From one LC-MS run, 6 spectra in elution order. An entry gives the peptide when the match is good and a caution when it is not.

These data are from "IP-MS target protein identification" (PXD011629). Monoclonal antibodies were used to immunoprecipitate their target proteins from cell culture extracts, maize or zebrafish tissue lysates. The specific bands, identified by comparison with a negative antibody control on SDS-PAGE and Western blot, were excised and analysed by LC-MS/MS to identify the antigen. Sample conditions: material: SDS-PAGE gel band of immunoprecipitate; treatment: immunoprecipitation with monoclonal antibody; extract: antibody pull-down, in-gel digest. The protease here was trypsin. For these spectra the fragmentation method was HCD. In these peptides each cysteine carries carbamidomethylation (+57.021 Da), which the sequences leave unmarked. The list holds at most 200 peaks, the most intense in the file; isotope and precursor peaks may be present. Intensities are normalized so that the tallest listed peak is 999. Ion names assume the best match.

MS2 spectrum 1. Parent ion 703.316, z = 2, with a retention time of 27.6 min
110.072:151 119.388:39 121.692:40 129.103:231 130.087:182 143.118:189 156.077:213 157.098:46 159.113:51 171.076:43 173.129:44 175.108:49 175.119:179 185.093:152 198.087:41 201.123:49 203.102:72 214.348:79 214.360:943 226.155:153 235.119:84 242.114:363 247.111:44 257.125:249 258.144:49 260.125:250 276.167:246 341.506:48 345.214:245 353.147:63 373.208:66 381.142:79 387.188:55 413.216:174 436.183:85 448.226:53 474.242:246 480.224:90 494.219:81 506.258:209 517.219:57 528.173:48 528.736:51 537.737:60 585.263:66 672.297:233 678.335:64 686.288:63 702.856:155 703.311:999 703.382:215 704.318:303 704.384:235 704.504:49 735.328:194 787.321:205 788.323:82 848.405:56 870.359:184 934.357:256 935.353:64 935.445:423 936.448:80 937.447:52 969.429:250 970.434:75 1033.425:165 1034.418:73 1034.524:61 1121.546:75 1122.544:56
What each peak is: -
Top hit: unidentified
Observed mass: 1404.617 Da
Some peaks fit a peptide that may have been co-isolated: QDGPMPKPHSVSLNDTETR/3 at m/z 703.67, with y1 175.119, y2 276.167, y4 506.258, y6 735.328, y7 848.405, y8 935.445, y10 1121.546

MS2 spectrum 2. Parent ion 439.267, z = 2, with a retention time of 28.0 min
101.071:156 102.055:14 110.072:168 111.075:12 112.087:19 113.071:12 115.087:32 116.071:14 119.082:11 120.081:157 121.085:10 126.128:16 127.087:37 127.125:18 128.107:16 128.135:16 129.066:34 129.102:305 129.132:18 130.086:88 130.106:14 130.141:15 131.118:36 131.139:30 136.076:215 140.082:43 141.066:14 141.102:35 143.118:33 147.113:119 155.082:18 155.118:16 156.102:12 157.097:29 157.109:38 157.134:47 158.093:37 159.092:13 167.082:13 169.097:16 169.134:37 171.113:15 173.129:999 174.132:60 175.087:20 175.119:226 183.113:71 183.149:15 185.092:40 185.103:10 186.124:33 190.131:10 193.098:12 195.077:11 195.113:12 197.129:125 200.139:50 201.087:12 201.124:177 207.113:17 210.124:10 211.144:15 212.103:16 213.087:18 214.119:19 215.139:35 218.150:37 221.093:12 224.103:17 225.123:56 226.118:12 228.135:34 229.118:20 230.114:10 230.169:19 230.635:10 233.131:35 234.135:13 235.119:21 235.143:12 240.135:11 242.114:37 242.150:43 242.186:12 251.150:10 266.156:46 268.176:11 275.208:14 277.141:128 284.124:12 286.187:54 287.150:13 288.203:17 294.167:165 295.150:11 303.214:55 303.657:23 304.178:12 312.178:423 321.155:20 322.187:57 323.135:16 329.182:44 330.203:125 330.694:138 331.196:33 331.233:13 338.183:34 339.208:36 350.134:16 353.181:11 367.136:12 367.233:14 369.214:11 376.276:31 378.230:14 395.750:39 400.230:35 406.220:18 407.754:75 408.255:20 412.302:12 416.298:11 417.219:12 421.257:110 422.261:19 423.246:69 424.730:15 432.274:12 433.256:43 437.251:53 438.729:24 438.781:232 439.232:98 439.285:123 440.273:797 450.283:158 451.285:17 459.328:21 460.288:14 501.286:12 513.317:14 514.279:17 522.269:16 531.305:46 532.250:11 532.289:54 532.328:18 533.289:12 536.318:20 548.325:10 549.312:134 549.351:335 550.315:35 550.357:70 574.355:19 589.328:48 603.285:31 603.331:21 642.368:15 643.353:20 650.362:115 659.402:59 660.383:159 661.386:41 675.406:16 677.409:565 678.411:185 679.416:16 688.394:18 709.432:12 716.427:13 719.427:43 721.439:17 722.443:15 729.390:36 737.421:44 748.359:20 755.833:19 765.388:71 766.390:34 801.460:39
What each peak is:
147.113 y1
303.214 y2
450.283 y3
549.351 y4
677.409 y5
339.208 y5^2+
395.750 y6^2+
201.124 b2
329.182 b3
129.102 y1-H2O
130.086 y1-NH3
286.187 y2-NH3
432.274 y3-H2O
433.256 y3-NH3
532.328 y4-NH3
660.383 y5-NH3
330.694 y5-NH3^2+
183.113 b2-H2O
173.129 a2
200.139 internal-QV-CO
228.135 internal-QV
242.150 internal-LQ
304.178 internal-FR
531.305 internal-QVFR
101.071 Imm-Q
112.087 Imm-R-NH3
120.081 Imm-F
121.085 Imm-F isotope
130.106 y1-H2O isotope
174.132 a2 isotope
331.196 y5-NH3^2+ isotope
451.285 y3 isotope
550.357 y4 isotope
661.386 y5-NH3 isotope
678.411 y5 isotope
679.416 y5 2nd isotope
Top hit: SLQVFRK
Estimated confidence: firm
Bonds covered: 6 of 6; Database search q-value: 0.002; Source protein: Protein mono-ADP-ribosyltransferase PARP9 (PARP9, Q8IXQ6); Observed mass: 876.519 Da

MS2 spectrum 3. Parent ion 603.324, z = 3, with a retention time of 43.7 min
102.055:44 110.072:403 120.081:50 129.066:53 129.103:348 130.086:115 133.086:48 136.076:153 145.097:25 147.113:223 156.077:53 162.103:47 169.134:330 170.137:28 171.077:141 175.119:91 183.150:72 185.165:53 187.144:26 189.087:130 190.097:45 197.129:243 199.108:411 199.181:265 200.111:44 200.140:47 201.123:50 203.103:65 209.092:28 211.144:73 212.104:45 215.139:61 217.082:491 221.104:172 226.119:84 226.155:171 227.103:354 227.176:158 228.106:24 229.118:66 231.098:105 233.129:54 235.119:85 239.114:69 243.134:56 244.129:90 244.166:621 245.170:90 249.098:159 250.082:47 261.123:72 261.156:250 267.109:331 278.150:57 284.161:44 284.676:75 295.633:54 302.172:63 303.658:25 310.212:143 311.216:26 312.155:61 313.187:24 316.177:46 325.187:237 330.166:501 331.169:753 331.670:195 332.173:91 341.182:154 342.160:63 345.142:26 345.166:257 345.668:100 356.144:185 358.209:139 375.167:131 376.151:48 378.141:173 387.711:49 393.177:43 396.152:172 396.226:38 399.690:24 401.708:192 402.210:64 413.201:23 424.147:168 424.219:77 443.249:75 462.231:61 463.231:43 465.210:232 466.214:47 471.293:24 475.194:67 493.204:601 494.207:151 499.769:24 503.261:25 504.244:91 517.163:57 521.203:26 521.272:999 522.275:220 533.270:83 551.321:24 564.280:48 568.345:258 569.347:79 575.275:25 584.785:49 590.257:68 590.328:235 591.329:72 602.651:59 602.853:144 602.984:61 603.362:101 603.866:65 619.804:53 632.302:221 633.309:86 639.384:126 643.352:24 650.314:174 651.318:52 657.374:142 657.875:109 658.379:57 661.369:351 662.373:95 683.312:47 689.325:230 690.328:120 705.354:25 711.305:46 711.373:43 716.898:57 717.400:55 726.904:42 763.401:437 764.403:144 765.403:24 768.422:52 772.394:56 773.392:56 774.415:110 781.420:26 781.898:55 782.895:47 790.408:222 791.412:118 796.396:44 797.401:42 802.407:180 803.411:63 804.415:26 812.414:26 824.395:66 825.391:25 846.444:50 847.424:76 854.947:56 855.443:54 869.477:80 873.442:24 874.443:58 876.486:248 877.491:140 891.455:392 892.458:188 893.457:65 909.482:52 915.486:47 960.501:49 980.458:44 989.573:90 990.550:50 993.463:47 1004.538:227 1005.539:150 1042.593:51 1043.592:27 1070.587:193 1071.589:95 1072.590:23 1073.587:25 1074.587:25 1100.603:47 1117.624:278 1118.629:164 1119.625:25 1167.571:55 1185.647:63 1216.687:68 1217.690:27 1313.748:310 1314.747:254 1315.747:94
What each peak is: -
Top hit: none found
Observed mass: 1806.950 Da
Some peaks fit a peptide that may have been co-isolated: TDLLLEPYNK/2 at m/z 603.32, with y1 147.113, b2 217.082, y2 261.156, b3 330.166, y3 424.219, b4 443.249, y4 521.272, y5 650.314, y6 763.401, y7 876.486, y8 989.573

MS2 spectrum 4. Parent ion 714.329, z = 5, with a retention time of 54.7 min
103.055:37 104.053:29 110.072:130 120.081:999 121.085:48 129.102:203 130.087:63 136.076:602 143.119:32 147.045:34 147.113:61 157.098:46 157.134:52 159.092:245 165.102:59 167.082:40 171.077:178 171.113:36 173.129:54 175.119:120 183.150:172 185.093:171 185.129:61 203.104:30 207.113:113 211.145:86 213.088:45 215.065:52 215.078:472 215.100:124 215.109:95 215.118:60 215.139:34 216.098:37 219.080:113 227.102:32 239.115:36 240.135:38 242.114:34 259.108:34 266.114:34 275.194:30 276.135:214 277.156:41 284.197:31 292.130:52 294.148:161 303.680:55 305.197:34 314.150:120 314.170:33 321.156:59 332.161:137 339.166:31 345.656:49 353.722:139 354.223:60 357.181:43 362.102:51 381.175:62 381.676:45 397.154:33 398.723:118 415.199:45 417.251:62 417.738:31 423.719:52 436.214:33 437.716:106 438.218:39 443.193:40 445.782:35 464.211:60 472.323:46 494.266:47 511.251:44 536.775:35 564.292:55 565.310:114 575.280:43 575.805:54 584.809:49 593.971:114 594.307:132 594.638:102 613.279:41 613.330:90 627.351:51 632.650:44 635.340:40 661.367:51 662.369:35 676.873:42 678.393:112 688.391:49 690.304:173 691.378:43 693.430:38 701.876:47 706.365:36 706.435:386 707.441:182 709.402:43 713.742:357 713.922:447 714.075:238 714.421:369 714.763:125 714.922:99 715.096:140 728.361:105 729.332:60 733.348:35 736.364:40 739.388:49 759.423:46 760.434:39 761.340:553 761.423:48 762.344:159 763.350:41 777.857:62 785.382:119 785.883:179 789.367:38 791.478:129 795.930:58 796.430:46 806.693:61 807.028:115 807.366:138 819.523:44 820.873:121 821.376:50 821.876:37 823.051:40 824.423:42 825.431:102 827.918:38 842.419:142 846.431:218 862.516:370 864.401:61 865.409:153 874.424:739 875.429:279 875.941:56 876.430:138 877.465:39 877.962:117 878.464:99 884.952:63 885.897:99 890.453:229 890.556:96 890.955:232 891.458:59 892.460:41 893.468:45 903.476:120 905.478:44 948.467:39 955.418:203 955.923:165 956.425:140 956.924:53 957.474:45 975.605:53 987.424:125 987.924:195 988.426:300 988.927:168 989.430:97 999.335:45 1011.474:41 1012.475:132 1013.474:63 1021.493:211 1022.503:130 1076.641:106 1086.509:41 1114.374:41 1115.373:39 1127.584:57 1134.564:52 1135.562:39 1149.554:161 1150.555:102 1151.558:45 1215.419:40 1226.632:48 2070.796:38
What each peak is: -
Top hit: no peptide assigned
Observed mass: 3566.609 Da
Some peaks fit a peptide that may have been co-isolated: IAWPPPTELGSSGSALEEGIK/3 at m/z 713.70, with y1 147.113, b2 185.129, b5 565.310, b6 662.369, y6 688.391, y7 759.423, b8 892.460, y9 903.476, y12 1134.564

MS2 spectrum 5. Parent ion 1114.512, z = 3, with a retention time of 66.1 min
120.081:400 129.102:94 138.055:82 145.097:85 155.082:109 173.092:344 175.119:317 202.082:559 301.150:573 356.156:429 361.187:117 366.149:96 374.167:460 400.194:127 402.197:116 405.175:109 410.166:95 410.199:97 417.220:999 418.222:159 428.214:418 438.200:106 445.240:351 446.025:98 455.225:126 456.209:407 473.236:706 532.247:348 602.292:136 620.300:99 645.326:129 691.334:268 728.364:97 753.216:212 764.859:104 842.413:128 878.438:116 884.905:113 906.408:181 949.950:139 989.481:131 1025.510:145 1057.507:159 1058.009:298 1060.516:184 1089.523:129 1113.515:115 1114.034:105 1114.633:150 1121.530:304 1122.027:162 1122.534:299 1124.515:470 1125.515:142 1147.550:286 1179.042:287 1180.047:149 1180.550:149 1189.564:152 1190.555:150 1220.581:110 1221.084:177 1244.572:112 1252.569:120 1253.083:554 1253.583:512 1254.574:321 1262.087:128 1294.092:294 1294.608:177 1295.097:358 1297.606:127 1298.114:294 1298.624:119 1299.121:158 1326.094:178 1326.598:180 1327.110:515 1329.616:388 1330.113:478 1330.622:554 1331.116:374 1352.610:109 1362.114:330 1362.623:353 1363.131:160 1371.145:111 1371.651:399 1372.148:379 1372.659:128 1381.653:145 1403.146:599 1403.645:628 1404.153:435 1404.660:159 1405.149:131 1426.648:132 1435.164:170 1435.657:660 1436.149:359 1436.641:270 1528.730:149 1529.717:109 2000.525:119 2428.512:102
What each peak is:
175.119 y1
417.220 y3
532.247 y4
645.326 y5
906.408 y7
1124.515 y9
1381.653 y11
1528.730 y12
764.859 y12^2+
949.950 y15^2+
1057.507 y17^2+
1121.530 y18^2+
1179.042 y19^2+
1252.569 y20^2+
1326.094 y21^2+
1435.164 y23^2+
173.092 b2
374.167 b4
473.236 b5
620.300 b6
691.334 b7
400.194 y3-NH3
728.364 y6-CH4SO
842.413 y7-CH4SO
989.481 y8-CH4SO
1060.516 y9-CH4SO
1189.564 y10-CH4SO
884.905 y14-NH3^2+
1089.523 y18-CH4SO^2+
1220.581 y20-CH4SO^2+
1294.092 y21-CH4SO^2+
1352.610 y22-H2O^2+
1403.146 y23-CH4SO^2+
1426.648 y23-NH3^2+
155.082 b2-H2O
356.156 b4-H2O
455.225 b5-H2O
456.209 b5-NH3
602.292 b6-H2O
145.097 a2
445.240 a5
202.082 internal-SN
301.150 internal-SNV
361.187 internal-NVF
366.149 internal-FAM(ox)
402.197 internal-TSNV
405.175 internal-QEF
120.081 Imm-F
418.222 y3 isotope
1058.009 y17^2+ isotope
1122.027 y18^2+ isotope
1122.534 y18^2+ 2nd isotope
1125.515 y9 isotope
1221.084 y20-CH4SO^2+ isotope
1326.598 y21^2+ isotope
1327.110 y21^2+ 2nd isotope
1403.645 y23-CH4SO^2+ isotope
1404.153 y23-CH4SO^2+ 2nd isotope
1404.660 y23-CH4SO^2+ 3rd isotope
Top hit: ATSNVFAM(ox)FDQSQIQEFKEAFNM(ox)IDQNR
Estimated confidence: firm
Bonds covered: 18 of 27; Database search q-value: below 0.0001; Observed mass: 3340.514 Da

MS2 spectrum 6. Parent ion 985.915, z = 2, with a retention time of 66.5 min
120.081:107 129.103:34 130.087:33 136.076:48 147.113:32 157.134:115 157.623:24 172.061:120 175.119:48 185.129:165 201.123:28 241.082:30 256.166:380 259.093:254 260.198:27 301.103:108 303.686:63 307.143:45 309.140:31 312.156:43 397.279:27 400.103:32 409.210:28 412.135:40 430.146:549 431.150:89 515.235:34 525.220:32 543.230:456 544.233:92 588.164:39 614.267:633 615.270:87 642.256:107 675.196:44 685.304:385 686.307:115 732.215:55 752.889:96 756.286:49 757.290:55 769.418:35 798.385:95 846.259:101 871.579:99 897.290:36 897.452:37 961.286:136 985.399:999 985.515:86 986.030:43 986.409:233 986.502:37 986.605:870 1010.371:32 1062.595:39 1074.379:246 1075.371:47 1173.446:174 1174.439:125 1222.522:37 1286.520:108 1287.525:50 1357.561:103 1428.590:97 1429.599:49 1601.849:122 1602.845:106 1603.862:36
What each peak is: -
Top hit: unassigned
Observed mass: 1969.815 Da